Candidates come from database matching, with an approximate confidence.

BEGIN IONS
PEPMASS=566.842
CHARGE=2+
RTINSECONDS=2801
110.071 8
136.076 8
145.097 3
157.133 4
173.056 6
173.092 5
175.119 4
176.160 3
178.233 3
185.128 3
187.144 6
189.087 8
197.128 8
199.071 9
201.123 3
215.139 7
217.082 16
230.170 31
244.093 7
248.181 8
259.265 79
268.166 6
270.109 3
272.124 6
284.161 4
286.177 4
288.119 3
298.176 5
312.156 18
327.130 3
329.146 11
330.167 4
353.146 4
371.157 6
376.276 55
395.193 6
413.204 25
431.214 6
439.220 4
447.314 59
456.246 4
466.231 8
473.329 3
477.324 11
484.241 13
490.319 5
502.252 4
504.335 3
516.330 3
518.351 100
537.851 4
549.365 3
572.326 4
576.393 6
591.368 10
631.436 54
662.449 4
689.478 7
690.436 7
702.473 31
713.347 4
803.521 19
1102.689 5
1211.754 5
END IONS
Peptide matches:
* DTLTAIAAK(+229.16) (prob. 99%)
Mods: a TMT 6/10/11-plex tag on K9; Elemental formula: C47[13C]4H90N11[15N]O16; Monoisotopic mass: 1131.6702 Da; Explained intensity: 64%; Backbone bonds with an ion: 7 of 8; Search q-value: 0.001; Protein match: Putative sporulation-specific glycosylase YdhD (ydhD, O05495); Residues: 56-64; Protein's organism: Bacillus subtilis; Order not fixed by the main ion series: D1-T2
Ion assignments: 376.276 is y1+ | 447.314 is y2+ | 518.351 is y3+ | 631.436 is y4+ | 702.473 is y5+ | 803.521 is y6+ | 217.082 is b2+ | 330.167 is b3+ | 431.214 is b4+ | 502.252 is b5+ | 199.071 is b2-H2O+ | 312.156 is b3-H2O+ | 413.204 is b4-H2O+ | 484.241 is b5-H2O+ | 189.087 is a2+ | 145.097 is internal TA-CO | 157.133 is internal AI-CO | 173.092 is internal TA | 185.128 is internal AI | 187.144 is internal TL-CO | 197.128 is internal TL-H2O | 215.139 is internal TL | 268.166 is internal LTA-H2O | 286.177 is internal LTA | 230.170 is whole tag

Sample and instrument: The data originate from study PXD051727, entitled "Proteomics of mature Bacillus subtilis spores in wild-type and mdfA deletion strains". Taxonomy: Bacillus subtilis PY79. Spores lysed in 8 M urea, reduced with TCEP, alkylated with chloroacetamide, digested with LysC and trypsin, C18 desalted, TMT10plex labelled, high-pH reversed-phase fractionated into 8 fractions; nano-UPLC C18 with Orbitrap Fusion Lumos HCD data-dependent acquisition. Conditions of this sample: strain: PY79; material: mature spores; extract: high pH reversed-phase peptide fraction; fraction: 2. Proteolysis was carried out with trypsin.